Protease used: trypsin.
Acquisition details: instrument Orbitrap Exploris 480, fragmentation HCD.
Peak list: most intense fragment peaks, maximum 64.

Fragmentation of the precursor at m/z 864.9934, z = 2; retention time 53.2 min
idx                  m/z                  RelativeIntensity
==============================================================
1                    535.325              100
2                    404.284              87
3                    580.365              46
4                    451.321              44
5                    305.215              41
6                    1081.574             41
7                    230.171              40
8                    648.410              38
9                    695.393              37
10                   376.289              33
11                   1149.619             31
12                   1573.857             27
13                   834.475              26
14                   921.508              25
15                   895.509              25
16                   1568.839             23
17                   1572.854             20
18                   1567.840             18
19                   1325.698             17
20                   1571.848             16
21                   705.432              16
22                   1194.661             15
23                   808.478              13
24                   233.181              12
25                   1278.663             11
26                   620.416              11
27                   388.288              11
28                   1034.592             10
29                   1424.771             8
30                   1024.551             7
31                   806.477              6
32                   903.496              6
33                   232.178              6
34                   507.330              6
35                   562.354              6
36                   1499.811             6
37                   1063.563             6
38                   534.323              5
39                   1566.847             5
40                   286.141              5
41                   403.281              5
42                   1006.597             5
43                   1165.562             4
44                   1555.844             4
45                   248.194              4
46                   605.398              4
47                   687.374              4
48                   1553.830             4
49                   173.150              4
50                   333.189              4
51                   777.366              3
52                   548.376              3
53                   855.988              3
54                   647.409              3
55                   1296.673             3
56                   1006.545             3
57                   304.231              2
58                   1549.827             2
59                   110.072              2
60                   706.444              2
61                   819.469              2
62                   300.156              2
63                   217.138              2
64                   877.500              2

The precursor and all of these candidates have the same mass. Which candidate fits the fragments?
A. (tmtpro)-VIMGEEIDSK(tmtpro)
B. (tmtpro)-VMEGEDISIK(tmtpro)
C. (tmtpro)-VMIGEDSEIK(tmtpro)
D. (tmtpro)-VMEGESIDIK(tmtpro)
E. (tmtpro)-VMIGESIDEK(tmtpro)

E fits best. Matched b and y ions: 10 for A, 7 for B, 13 for C, 7 for D and 18 for E.

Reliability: confident
Labelled peaks:
int. IGE: 300.16
tag ion: 305.22
a1: 376.29
b1: 404.28
y1: 451.32
a2: 507.33
b2: 535.33
y2-H2O: 562.35
y2: 580.37
a3: 620.42
b3: 648.41
y3: 695.39
b4: 705.43
a5: 806.48
y4: 808.48
b5: 834.48
precursor-H2O^2: 855.99
y5-H2O: 877.50
y5: 895.51
b6-H2O: 903.50
b6: 921.51
y6-H2O: 1006.55
a7: 1006.60
y6: 1024.55
b7: 1034.59
y7-H2O: 1063.56
y7: 1081.57
b8: 1149.62
y8: 1194.66
b9: 1278.66
y9: 1325.70